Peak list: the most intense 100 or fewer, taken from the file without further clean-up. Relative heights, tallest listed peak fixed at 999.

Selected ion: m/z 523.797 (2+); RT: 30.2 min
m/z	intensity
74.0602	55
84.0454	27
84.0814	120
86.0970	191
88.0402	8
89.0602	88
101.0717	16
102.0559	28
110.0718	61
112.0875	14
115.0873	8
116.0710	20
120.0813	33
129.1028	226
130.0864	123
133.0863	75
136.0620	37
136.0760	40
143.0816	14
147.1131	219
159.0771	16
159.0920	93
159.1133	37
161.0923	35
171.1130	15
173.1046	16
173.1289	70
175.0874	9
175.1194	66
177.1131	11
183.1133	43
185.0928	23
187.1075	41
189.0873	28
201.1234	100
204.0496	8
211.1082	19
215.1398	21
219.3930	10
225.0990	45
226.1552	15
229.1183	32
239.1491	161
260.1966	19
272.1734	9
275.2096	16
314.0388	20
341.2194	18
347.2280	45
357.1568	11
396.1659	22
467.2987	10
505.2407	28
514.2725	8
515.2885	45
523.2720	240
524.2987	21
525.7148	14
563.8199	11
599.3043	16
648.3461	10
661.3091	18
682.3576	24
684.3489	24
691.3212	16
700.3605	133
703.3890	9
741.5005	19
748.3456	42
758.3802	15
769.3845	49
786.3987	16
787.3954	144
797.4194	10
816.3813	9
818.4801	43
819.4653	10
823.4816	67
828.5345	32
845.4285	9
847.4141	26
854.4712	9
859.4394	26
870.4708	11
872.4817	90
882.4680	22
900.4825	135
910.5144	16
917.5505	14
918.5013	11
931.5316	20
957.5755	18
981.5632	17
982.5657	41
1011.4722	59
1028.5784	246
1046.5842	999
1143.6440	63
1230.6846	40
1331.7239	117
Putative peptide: EVVRTDSLK
ID confidence: 0.99
PTMs: none | Molecular formula: C44H79N13O16 | Calculated mass: 1045.5768 Da | Share of listed intensity explained: 53% | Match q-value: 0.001 | Precursor neutral mass: 1045.579 Da
What each peak is:
ion	m/z
y1+	147.1131
y2+	260.1966
y3+	347.2280
y7+	818.4801
y8+	917.5505
b2+	229.1183
b6+	700.3605
b7+	787.3954
b8+	900.4825
y1-H2O+	129.1028
y1-NH3+	130.0864
b2-H2O+	211.1082
b6-H2O+	682.3576
b7-H2O+	769.3845
b8-H2O+	882.4680
a1+	102.0559
a2+	201.1234
a8+	872.4817
precursor-NH3++	515.2885
precursor+	1046.5842
Imm-T	74.0602
Imm-E-H2O	84.0454
Imm-K-NH3	84.0814
Imm-L/I	86.0970
Imm-D	88.0402
Imm-R-NH3	112.0875

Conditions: Organism of origin: Homo sapiens. Sample conditions: extract: MHC class I immunoprecipitated peptides. The peptides went into the measurement without being digested by a protease. Measured on orbitrap.